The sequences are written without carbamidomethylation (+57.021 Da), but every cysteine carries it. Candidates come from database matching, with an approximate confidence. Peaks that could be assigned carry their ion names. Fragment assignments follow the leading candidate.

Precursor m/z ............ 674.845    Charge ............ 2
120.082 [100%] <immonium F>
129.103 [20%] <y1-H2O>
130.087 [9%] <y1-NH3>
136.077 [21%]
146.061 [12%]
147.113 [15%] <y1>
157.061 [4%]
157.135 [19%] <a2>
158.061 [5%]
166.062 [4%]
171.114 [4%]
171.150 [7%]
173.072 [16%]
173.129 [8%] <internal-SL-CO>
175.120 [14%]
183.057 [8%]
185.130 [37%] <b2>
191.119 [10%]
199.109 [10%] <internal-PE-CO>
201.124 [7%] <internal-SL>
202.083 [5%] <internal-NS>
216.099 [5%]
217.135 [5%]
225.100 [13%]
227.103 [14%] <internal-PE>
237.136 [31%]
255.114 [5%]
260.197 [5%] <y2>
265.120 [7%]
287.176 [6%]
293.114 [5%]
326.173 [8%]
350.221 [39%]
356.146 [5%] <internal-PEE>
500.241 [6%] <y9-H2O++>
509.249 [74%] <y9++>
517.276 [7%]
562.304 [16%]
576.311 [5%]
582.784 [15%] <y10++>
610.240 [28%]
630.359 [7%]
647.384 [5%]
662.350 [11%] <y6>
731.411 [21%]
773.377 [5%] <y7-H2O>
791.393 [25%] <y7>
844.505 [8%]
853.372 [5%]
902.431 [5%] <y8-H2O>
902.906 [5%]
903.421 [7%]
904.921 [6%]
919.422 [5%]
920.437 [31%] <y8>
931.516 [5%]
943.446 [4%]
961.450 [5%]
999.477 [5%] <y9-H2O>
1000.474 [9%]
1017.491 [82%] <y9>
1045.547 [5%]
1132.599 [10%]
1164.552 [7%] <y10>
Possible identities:
1) LAFPEENNSSLK - almost certain, 99%
Formula: C59H93N15O21
Intensity explained: 57%
Neutral mass: 1347.675 Da

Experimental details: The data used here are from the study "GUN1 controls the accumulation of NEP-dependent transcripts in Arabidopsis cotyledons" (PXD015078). The sample analysed here came from Arabidopsis thaliana. The sample was digested using trypsin. Source instrument: Q Exactive.